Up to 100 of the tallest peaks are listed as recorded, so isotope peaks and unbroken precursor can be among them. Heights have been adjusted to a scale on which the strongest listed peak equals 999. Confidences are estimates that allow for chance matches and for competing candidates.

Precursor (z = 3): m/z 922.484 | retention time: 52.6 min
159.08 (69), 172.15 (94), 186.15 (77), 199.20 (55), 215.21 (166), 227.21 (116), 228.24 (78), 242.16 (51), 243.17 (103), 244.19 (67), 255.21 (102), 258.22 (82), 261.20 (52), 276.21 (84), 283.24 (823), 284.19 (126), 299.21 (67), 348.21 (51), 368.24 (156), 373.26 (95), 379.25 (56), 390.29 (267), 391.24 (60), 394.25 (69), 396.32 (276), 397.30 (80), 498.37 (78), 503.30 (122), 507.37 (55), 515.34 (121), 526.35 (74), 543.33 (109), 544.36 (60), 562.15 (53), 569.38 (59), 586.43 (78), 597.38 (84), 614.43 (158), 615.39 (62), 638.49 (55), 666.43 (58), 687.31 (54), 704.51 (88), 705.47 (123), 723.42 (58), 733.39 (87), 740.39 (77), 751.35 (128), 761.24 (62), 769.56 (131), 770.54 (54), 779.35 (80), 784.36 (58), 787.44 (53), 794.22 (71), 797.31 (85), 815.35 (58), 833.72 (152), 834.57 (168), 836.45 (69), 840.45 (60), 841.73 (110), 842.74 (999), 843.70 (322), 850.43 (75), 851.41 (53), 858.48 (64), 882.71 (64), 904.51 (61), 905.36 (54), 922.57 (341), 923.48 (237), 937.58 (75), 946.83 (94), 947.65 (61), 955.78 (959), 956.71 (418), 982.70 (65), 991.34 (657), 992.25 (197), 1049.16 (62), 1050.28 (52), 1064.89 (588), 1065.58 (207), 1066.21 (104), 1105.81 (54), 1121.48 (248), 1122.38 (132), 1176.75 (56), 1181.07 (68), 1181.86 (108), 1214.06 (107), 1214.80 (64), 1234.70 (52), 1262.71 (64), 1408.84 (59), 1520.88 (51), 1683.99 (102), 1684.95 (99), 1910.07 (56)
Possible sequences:
1. LEPGQLFAPEPPVRPAESPSYINEK | high, 99%
Mods: none
Calculated mass: 2764.4072 Da
Explained intensity: 41%
Bond coverage: 15 of 24
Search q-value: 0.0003
From protein: Transmembrane protein (Tb03.48K5.720, Q582P1)
Position in protein: 69-93
Taxon: Trypanosoma brucei
Observed mass: 2764.430 Da
Stretches of unproven order: L1-E2, G4-Q5, P9-E10, P12-R14, A16-E17, S18-S20, E24-K25
Ion assignments: 842.74 y15++, 955.78 y17++, 991.34 y18++, 1064.89 y19++, 390.29 y3, 1121.48 y20++, 1065.58 b10-NH3, 215.21 a2, 503.30 y4, 1214.06 y22++, 243.17 b2, 1683.99 y15, 1684.95 y15 isotope, 373.26 y3-NH3, 276.21 y2, 258.22 y2-H2O, 937.58 y8, 794.22 y14++, 391.24 y3 isotope, 569.38 y10++, 666.43 y5, 1910.07 y17, 379.25 b4-H2O, 638.49 b6, 507.37 b5-H2O, 562.15 y15+++, 1234.70 y11

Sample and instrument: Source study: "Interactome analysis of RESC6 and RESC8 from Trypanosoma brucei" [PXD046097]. Taxon: Trypanosoma brucei. Sample conditions: strain: procyclic form 29-13; material: mitochondrial extract; extract: streptavidin pulldown of biotinylated proteins; genotype: RESC6-TurboID, RESC14 RNAi. Digestion of the proteins employed trypsin. Recorded with HCD fragmentation (instrument: Orbitrap Fusion Lumos). Low-resolution MS/MS; allow 0.5 m/z on fragment masses.